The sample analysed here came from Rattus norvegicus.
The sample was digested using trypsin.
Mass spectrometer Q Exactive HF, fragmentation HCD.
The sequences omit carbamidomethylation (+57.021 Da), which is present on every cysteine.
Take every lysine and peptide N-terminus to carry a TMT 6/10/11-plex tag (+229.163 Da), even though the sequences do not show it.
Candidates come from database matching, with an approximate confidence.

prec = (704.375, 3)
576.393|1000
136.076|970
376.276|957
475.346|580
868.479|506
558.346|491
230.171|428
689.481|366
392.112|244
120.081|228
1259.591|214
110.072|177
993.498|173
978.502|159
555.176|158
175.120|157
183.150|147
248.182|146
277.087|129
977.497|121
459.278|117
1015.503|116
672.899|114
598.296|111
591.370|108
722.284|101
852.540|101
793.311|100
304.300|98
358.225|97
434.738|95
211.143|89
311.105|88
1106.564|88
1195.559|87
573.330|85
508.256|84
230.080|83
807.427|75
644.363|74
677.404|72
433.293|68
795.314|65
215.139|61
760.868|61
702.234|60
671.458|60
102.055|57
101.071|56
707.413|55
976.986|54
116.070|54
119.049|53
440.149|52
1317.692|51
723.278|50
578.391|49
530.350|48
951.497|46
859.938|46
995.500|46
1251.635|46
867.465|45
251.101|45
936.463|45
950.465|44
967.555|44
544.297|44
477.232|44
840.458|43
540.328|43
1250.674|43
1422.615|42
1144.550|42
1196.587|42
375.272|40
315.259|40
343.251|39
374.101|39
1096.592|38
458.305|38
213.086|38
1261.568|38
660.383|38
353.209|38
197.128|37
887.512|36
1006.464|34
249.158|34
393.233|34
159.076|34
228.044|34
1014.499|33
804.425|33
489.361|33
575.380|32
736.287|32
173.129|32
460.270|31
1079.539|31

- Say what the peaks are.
  376.276 = y1 +K, 475.346 = y2 +V, 576.393 = y3 +T, 689.481 = y4 +L, 852.540 = y5 +Y, 967.555 = y6 +D, 1096.592 = y7 +E, 358.225 = b1 +Q, 459.278 = b2 +T, 558.346 = b3 +V, 868.479 = b5 +FY, 1015.503 = b6 +M(+15.99), 1144.550 = b7 +E, 1259.591 = b8 +D, 671.458 = y4-H2O, 540.328 = b3-H2O, 530.350 = a3, 197.128 = internal LT-H2O, 215.139 = internal LT, 277.087 = internal M(+15.99)E, 311.105 = internal YM(+15.99), 374.101 = internal M(+15.99)ED-H2O, 392.112 = internal M(+15.99)ED, 440.149 = internal YM(+15.99)E, 555.176 = internal YM(+15.99)ED, 101.071 = Imm-Q, 102.055 = Imm-E, 120.081 = Imm-F, 136.076 = Imm-Y, 230.171 = whole tag

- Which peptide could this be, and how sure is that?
  QTVFYM(+15.99)EDYLTVK
Reliability: near certain
Next best: none found

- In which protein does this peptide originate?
  Protein arginine N-methyltransferase 1 (Prmt1, Q63009), residues 296 to 308; number of other genes with the same peptide: 1.

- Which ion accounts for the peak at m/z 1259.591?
  That peak, m/z 1259.591, is b8: the first 8 residues (QTVFYMED), charge 1+.